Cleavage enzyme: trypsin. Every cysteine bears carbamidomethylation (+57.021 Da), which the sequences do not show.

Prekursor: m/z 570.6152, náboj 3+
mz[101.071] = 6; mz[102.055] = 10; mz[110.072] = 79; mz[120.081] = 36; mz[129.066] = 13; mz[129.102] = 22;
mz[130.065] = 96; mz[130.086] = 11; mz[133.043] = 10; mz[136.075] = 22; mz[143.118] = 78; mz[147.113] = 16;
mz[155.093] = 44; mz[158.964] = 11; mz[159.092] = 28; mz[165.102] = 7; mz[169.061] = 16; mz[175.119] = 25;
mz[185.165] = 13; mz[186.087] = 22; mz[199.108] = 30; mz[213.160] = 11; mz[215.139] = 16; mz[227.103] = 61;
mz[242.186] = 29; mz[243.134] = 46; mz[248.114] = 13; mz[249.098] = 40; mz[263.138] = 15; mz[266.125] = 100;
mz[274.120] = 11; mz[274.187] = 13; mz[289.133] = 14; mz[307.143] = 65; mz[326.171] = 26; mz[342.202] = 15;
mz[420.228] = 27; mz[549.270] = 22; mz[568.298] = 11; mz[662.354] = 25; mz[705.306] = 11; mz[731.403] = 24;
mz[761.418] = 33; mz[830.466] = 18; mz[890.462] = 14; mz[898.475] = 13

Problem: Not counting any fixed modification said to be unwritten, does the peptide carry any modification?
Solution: No modifications to list.

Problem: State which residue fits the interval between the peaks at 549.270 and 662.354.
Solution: Gap of 113.084 observed, consistent with residue mass 113.084 for leucine or isoleucine (L/I).

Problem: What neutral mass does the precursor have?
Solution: 1708.824 Da, where the mass equals 3 times (m/z − 1.00728).

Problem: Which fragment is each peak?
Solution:
266.125: b2
110.072: Imm-H
307.143: y2
249.098: b2-17
761.418: y6
159.092: Imm-W
420.228: y3
326.171: int PEV
662.354: y5
129.102: y1-18
549.270: y4
147.113: y1
342.202: int EVL
890.462: y7
289.133: y2-18
248.114: b2-18
705.306: b6-18
568.298: int PEVLE
130.086: y1-17
133.043: Imm-C(cam)
102.055: Imm-E
101.071: Imm-Q

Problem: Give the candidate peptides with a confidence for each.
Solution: HQPSWSPEVLELCK - confident